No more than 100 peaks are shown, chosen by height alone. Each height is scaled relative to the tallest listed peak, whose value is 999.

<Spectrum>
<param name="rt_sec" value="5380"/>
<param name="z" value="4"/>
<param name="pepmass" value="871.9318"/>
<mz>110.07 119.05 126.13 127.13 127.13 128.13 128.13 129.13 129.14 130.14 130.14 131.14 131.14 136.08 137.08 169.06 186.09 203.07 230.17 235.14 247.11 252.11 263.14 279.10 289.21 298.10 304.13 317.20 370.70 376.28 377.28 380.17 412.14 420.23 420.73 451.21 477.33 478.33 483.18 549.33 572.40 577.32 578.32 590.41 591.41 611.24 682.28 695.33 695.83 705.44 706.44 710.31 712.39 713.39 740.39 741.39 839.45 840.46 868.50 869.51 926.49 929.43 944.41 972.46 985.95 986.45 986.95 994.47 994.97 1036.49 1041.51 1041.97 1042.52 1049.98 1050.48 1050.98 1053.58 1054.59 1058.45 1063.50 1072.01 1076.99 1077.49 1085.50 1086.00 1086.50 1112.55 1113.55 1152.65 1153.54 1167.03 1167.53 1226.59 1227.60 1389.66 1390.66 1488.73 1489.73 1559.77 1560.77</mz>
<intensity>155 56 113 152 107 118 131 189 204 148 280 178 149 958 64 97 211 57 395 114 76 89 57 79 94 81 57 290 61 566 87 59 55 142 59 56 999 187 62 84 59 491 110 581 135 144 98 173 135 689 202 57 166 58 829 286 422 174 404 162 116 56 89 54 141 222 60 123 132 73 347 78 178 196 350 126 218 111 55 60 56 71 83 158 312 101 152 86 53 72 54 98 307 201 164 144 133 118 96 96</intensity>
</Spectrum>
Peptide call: [TMT6plex]-SPYYVSDANYVAC[Carbamidomethyl]HNQAYVGQYDLTK[TMT6plex]
Match confidence: high, 99%
Modifications: a TMT 6/10/11-plex tag on the N-terminus, carbamidomethylation on C13 and a TMT 6/10/11-plex tag on K26
Matched intensity: 89%
Bond coverage: 21 of 25
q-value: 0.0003
Organism: Desulfitobacterium hafniense
Order taken from the database: P2-Y3, C13-N15, G20-Q21
Ions assigned:
477.33  y2
136.08  Y immonium
740.39  b4
705.44  y4
590.41  y3
376.28  y1
577.32  b3
839.45  b5
868.50  y5
230.17  tag ion
1050.48  b16++ isotope
1041.51  b7
1086.00  b17++ isotope
1226.59  b9
317.20  b1
741.39  b4 isotope
130.14  reporter ion
986.45  b15++ isotope
1053.58  y7
186.09  int AN
129.14  reporter ion
706.44  y4 isotope
1227.60  b9 isotope
1049.98  b16++
129.13  reporter ion
478.33  y2 isotope
1042.52  b7 isotope
131.14  reporter ion
840.46  b5 isotope
712.39  a4
1389.66  b10
869.51  y5 isotope
1085.50  b17++
110.07  H immonium
1112.55  b8
127.13  reporter ion
131.14  reporter ion
130.14  reporter ion
1390.66  b10 isotope
985.95  b15++
591.41  y3 isotope
1488.73  b11
128.13  reporter ion
1050.98  b16++ 2nd isotope
1489.73  b11 isotope
128.13  reporter ion
926.49  b6
235.14  int YV-CO
126.13  reporter ion
1054.59  y7 isotope
578.32  b3 isotope
127.13  reporter ion
1086.50  b17++ 2nd isotope
1167.53  b18++ isotope
1559.77  b12
1560.77  b12 isotope
289.21  a1
252.11  int HN
377.28  y1 isotope
1113.55  b8 isotope
549.33  a3
1077.49  b17-NH3++ isotope
298.10  int C[Carbamidomethyl]H
279.10  int YD
1076.99  b17-NH3++
137.08  Y immonium isotope
483.18  int AC[Carbamidomethyl]HN
986.95  b15++ 2nd isotope
572.40  y3-H2O
380.17  int HNQ
713.39  a4 isotope
263.14  int YV
203.07  int SD
451.21  int HNQA
412.14  int C[Carbamidomethyl]HN
1167.03  b18++
1152.65  y8

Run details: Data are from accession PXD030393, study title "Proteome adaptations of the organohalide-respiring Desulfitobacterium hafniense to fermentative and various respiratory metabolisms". The material is from Desulfitobacterium hafniense DCB-2. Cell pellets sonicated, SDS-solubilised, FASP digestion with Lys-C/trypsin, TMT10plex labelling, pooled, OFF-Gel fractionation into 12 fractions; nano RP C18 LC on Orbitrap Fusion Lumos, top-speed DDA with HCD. Experimental condition: strain: DCB-2; material: cells; extract: OFF-Gel peptide fraction; fraction: 03. Digestion was done with trypsin. The instrument in this experiment was Orbitrap Fusion Lumos; ions were fragmented by HCD.